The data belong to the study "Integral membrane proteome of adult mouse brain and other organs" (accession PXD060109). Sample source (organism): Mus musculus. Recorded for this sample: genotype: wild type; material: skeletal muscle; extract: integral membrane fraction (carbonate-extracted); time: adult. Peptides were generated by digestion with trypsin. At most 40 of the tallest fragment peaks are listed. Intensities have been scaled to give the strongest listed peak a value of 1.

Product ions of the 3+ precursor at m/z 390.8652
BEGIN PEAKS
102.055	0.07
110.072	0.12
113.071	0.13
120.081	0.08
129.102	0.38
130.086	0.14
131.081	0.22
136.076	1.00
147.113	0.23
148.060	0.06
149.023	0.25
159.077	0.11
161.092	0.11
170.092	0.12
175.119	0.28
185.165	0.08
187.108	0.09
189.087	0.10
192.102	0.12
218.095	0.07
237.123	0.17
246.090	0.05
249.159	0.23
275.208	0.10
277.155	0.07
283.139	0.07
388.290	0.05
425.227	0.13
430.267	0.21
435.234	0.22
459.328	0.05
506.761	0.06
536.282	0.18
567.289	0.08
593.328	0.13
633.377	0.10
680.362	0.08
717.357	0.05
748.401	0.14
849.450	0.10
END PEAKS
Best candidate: GTYTDC[+71.0371]AIKK, 90%
Modified residues: propionamide on C6
Formula: C50H83N13O17S
Mass error: -1.1 ppm
Bond coverage: 8 of 9
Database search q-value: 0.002
From protein: Collagen alpha-1(VI) chain (Col6a1, Q04857)
Species: Mus musculus
Measured neutral mass: 1169.574 Da
Order not shown by the fragments: G1-T2
Fragment annotation: y1-H2O (129.102) | y1-NH3 (130.086) | a2 (131.081) | Imm-Y (136.076) | y1 (147.113) | b2 (159.077) | C[+71.0371]A-CO internal (218.095) | C[+71.0371]A internal (246.090) | y2 (275.208) | y3 (388.290) | y7^2 (425.227) | y4 (459.328) | y8^2 (506.761) | y5 (633.377) | y6 (748.401) | y7 (849.450)